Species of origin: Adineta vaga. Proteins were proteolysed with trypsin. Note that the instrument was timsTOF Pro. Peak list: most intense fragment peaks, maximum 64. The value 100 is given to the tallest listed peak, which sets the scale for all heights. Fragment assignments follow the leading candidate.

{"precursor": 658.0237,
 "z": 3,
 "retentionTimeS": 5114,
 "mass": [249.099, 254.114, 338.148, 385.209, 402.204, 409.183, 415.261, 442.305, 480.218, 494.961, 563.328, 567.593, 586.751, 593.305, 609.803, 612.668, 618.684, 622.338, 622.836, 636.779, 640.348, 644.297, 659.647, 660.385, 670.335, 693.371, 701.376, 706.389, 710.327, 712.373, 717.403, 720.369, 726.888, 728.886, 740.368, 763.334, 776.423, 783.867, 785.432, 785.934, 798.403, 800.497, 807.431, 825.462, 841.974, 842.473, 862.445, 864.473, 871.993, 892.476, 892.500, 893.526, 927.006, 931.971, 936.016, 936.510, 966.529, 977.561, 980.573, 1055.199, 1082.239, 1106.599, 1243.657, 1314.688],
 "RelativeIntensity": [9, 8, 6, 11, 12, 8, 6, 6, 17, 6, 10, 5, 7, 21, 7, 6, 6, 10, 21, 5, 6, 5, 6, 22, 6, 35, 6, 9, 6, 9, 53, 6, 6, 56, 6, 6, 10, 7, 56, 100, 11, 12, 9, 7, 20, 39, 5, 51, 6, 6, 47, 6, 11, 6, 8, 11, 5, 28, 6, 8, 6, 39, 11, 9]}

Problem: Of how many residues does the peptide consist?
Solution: Length: 18 residues.

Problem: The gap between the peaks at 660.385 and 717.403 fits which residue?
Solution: The peaks are 57.018 apart, matching glycine (G) with residue mass 57.021.

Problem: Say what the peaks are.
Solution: [(563.328, "y4+"), (660.385, "y5+ +P"), (717.403, "y6+ +G"), (864.473, "y7+ +F"), (977.561, "y8+ +L"), (1106.599, "y9+ +E"), (1243.657, "y10+ +H"), (622.338, "y10++"), (1314.688, "y11+ +A"), (693.371, "y12++ +A"), (728.886, "y13++ +A"), (785.432, "y14++ +L"), (841.974, "y15++ +I"), (892.500, "y16++ +T"), (936.016, "y17++ +S"), (720.369, "y13-NH3++"), (776.423, "y14-H2O++"), (927.006, "y17-H2O++"), (385.209, "b4-H2O+"), (338.148, "internal AHE"), (409.183, "internal AAHE"), (785.934, "y14++ isotope"), (842.473, "y15++ isotope"), (936.510, "y17++ isotope")]

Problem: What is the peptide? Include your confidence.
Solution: TSTILAAAHELFGPQLFR
Probability: 0.99
Alternatives: none in contention

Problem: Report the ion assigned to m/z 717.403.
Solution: The peak at m/z 717.403 is assigned to y6+, which represents the last 6 residues (GPQLFR), charge 1+.

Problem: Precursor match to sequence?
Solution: Against the calculated m/z of 658.0265, the error is -4.3 ppm.

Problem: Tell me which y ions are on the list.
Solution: y4, y5, y6, y7, y8, y9, y10, y11, y12, y13, y14, y15, y16 and y17.